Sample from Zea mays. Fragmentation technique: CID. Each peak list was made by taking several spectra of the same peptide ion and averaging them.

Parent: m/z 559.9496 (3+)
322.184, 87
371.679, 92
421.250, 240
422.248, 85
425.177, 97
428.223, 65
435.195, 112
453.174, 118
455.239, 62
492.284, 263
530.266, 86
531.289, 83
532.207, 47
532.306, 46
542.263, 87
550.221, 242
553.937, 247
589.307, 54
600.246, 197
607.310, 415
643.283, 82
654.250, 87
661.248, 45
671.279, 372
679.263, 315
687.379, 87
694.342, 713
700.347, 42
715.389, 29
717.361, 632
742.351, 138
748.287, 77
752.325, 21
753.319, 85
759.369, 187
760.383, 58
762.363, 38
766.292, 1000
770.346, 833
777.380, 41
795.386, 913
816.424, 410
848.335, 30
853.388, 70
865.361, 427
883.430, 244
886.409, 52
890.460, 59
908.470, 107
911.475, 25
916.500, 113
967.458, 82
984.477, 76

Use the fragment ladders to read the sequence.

The precursor ion at m/z 559.9496 carries charge 3+, so its neutral mass is 1676.827 Da.

y ladder from the C-terminus, baseline water + proton = 19.018:
y2 322.184: +303.166 = a gap that could be F + R
y3 421.250: +99.066 = V
y4 492.284: +71.034 = A
y5 607.310: +115.026 = D
y6 694.342: +87.032 = S
y7 795.386: +101.044 = T
y8 908.470: +113.084 = L/I
MH+ exceeds the last y ion by 769.36, corresponding to residues not identified by this step

b series | from N-terminus | start H+ (1.007):
b? 453.174: +452.167 = residues not identified by this step
b? 600.246: +147.072 = F
b? 671.279: +71.033 = A
b? 770.346: +99.067 = V
b? 883.430: +113.084 = L/I
b? 984.477: +101.047 = T

The steps fix [452.167 Da]FAVLTSDAV[303.166 Da], where a mass stands for residues that they leave open. I and L are not distinguished.

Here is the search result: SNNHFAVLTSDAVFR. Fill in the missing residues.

452.167: SNNH, 452.177 by calculation
303.166: FR, 303.170 by calculation
Total: 1676.827 Da calculated, 1676.827 Da from the precursor.

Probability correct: 0.99
Marked peaks:
ion	m/z
y2	322.184
y3	421.250
y4	492.284
y5	607.310
y6	694.342
y7	795.386
y8	908.470
b4	453.174
b5	600.246
b6	671.279
b7	770.346
b8	883.430
b9	984.477
y5-H2O	589.307
y7-H2O	777.380
y8-H2O	890.460
b6-NH3	654.250
b7-NH3	753.319
b9-NH3	967.458
a4	425.177
a6	643.283
a7	742.351
precursor-H2O(3+)	553.937
internal HFAV	455.239
y3 isotope	422.248